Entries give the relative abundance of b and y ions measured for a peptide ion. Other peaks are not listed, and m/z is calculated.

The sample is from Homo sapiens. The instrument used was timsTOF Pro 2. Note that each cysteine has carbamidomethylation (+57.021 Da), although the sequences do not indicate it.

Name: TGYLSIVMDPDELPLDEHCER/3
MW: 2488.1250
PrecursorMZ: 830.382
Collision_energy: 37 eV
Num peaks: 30
304.162 16 y(2)
322.140 98 b(3)
365.650 29 y(5)++
423.164 77 y(6)++
435.224 16 b(4)
464.192 42 y(3)
522.256 17 b(5)
528.232 86 y(8)++
584.774 42 y(9)++
601.251 38 y(4)
635.340 36 b(6)
649.296 38 y(10)++
730.294 29 y(5)
734.408 8 b(7)
755.336 100 y(12)++
812.849 20 y(13)++
845.321 21 y(6)
865.449 15 b(8)
878.369 10 y(14)++
927.904 87 y(15)++
958.405 29 y(7)
980.476 10 b(9)
984.445 19 y(16)++
1027.962 50 y(17)++
1055.458 19 y(8)
1084.504 8 y(18)++
1168.542 21 y(9)
1297.584 19 y(10)
1509.664 27 y(12)
1624.691 32 y(13)

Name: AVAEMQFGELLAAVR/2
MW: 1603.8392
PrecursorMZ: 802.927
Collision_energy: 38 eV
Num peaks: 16
274.187 18 y(2)
345.224 45 y(3)
371.193 39 b(4)
416.262 58 y(4)
502.233 32 b(5)
529.346 74 y(5)
630.292 21 b(6)
642.430 27 y(6)
771.472 36 y(7)
777.360 30 b(7)
828.494 68 y(8)
975.562 47 y(9)
1103.621 100 y(10)
1234.661 48 y(11)
1363.704 42 y(12)
1434.741 9 y(13)

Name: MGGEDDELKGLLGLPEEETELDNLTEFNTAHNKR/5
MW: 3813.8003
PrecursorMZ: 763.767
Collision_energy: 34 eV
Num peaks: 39
303.214 71 y(2)
363.704 53 y(6)++
375.133 22 b(4)
417.257 32 y(3)
494.260 30 y(8)++
516.719 100 b(10)++
554.316 24 y(4)
558.781 28 y(9)++
573.261 39 b(11)++
609.305 41 y(10)++
625.353 22 y(5)
629.803 41 b(12)++
658.314 21 b(13)++
665.847 28 y(11)++
714.856 19 b(14)++
722.868 62 y(12)++
726.401 46 y(6)
734.230 10 b(7)
780.382 40 y(13)++
827.903 28 b(16)++
836.924 97 y(14)++
892.425 32 b(17)++
901.445 58 y(15)++
951.969 30 y(16)++
956.946 44 b(18)++
975.409 10 b(9)
987.512 9 y(8)
1007.470 9 b(19)++
1016.490 34 y(17)++
1032.430 22 b(10)
1071.991 31 b(20)++
1081.011 40 y(18)++
1145.514 29 b(11)
1145.533 9 y(19)++
1194.059 28 y(20)++
1217.602 47 y(10)
1258.598 63 b(12)
1315.620 9 b(13)
1428.704 9 b(14)

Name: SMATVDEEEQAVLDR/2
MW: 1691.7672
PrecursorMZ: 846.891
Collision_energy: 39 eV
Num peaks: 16
290.117 64 b(3)
391.165 48 b(4)
403.230 100 y(3)
490.233 30 b(5)
502.298 19 y(4)
573.336 10 y(5)
605.260 57 b(6)
701.394 37 y(6)
830.437 8 y(7)
959.479 22 y(8)
992.388 8 b(9)
1088.522 16 y(9)
1203.549 75 y(10)
1290.552 22 b(12)
1302.617 45 y(11)
1474.702 22 y(13)

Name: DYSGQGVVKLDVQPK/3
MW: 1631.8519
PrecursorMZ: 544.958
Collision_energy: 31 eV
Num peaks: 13
244.166 87 y(2)
423.151 13 b(4)
471.293 51 y(4)
541.832 57 y(10)++
586.320 13 y(5)
605.861 57 y(11)++
634.372 39 y(12)++
677.888 51 y(13)++
699.404 100 y(6)
759.420 14 y(14)++
827.499 15 y(7)
926.567 43 y(8)
1082.657 14 y(10)

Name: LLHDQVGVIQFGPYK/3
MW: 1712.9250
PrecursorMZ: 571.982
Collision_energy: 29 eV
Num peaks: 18
310.176 9 y(2)
364.234 77 b(3)
382.208 57 b(7)++
407.229 26 y(3)
464.250 76 y(4)
479.261 51 b(4)
488.285 46 b(9)++
607.320 64 b(5)
611.319 77 y(5)
706.388 16 b(6)
739.377 100 y(6)
763.410 89 b(7)
852.461 43 y(7)
862.478 51 b(8)
951.530 46 y(8)
975.562 42 b(9)
1008.551 41 y(9)
1103.621 8 b(10)

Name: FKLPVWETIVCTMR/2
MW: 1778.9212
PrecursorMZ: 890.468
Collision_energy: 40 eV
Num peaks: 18
276.171 54 b(2)
389.255 100 b(3)
407.207 29 y(3)
567.238 28 y(4)
585.376 52 b(5)
666.306 65 y(5)
771.455 22 b(6)
779.390 21 y(6)
880.438 17 y(7)
900.498 37 b(7)
1001.545 32 b(8)
1009.481 20 y(8)
1114.630 56 b(9)
1195.560 39 y(9)
1213.698 40 b(10)
1294.628 8 y(10)
1391.681 43 y(11)
1504.765 9 y(12)

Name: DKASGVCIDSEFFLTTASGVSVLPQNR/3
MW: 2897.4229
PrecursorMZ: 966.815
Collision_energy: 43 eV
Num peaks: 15
417.220 57 y(3)
514.273 100 y(4)
517.235 75 b(10)++
558.288 62 b(6)
627.357 38 y(5)
728.824 23 b(13)++
813.458 46 y(7)
946.430 11 b(9)
969.548 34 y(9)
1056.580 84 y(10)
1127.617 39 y(11)
1329.712 10 y(13)
1442.796 20 y(14)
1569.725 39 b(14)
1670.773 22 b(15)

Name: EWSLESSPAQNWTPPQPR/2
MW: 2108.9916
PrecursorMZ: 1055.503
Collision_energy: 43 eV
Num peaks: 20
272.172 32 y(2)
403.161 34 b(3)
497.283 35 y(4)
516.245 43 b(4)
594.336 100 y(5)
645.288 20 b(5)
695.383 35 y(6)
732.320 8 b(6)
819.352 18 b(7)
881.463 25 y(7)
987.442 36 b(9)
995.506 36 y(8)
1115.500 18 b(10)
1123.564 7 y(9)
1291.654 20 y(11)
1378.686 7 y(12)
1415.623 42 b(12)
1465.718 25 y(13)
1516.670 34 b(13)
1594.761 7 y(14)

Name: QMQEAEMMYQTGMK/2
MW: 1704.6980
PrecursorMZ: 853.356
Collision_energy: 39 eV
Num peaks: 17
260.106 38 b(2)
335.175 86 y(3)
388.165 40 b(3)
436.222 89 y(4)
517.208 87 b(4)
564.281 70 y(5)
588.245 16 b(5)
717.287 100 b(6)
727.344 67 y(6)
848.328 16 b(7)
858.385 40 y(7)
989.425 16 y(8)
1118.468 46 y(9)
1189.505 16 y(10)
1318.548 35 y(11)
1371.538 49 b(11)
1446.606 46 y(12)

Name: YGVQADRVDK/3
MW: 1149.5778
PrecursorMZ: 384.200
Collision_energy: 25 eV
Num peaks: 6
352.190 97 y(6)++
361.208 100 y(3)
517.309 80 y(4)
632.336 36 y(5)
703.373 73 y(6)
831.432 69 y(7)